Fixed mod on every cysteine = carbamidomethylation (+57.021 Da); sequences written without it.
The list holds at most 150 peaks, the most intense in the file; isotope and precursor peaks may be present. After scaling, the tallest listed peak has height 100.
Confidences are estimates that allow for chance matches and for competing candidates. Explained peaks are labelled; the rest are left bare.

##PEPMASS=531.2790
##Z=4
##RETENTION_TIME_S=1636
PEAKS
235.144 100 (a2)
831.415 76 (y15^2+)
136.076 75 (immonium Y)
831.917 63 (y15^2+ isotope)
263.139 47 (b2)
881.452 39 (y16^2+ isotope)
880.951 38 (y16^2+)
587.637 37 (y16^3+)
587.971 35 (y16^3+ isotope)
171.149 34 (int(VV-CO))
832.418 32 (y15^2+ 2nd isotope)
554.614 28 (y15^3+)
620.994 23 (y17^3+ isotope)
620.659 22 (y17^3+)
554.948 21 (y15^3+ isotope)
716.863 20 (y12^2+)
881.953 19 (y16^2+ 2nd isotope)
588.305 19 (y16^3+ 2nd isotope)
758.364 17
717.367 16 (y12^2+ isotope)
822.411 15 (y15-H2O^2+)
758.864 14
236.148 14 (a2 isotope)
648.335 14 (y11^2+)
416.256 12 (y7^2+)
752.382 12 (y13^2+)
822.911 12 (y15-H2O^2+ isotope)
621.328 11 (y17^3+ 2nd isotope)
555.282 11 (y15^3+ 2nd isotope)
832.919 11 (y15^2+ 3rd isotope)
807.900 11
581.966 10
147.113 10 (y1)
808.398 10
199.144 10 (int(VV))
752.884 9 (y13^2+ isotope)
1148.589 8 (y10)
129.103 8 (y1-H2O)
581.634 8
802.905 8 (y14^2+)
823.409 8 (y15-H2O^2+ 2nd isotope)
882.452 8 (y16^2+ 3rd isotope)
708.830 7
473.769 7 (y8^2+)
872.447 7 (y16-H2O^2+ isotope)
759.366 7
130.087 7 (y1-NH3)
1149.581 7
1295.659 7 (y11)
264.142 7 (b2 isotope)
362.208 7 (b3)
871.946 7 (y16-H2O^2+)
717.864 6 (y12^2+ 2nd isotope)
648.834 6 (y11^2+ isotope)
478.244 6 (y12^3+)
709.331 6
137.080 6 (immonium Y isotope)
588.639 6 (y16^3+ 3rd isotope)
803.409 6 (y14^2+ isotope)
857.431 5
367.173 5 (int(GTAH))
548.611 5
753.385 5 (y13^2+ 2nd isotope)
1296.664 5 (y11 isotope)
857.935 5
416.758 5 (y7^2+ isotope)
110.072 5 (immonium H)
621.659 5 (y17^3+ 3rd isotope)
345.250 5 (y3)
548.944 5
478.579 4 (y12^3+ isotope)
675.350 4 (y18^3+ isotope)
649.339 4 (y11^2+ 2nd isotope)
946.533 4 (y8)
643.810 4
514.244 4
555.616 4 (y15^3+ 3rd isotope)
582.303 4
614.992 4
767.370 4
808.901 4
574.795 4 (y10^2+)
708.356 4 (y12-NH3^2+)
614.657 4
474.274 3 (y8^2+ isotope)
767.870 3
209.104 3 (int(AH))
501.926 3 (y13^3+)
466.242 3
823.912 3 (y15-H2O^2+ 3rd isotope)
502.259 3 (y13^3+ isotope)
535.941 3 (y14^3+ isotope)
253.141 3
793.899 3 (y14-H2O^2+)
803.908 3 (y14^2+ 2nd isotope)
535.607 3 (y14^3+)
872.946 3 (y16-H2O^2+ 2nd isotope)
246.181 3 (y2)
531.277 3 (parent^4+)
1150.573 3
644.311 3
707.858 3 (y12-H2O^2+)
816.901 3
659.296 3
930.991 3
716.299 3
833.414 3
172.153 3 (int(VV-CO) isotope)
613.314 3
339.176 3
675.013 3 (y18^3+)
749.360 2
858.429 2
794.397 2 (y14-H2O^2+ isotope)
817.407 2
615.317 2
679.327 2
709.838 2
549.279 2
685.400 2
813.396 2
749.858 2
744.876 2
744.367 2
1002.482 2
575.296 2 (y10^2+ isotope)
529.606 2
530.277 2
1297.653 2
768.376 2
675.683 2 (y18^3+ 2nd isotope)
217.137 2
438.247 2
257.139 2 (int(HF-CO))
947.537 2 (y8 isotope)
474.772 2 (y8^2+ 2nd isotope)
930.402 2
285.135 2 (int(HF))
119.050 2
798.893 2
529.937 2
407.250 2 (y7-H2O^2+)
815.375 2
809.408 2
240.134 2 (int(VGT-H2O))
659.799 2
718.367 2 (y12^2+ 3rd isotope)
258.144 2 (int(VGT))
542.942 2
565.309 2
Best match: VYVVGTAHFSDDSKRDVVK (99%)
PTMs: none | Molecular formula: C94H148N26O30 | From protein: TraB domain-containing protein (TRABD, Q9H4I3) | Residues: 75-93 | Precursor neutral mass: 2121.087 Da

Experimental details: The origin of the sample is Homo sapiens. Digestion: trypsin. Fragmentation: HCD.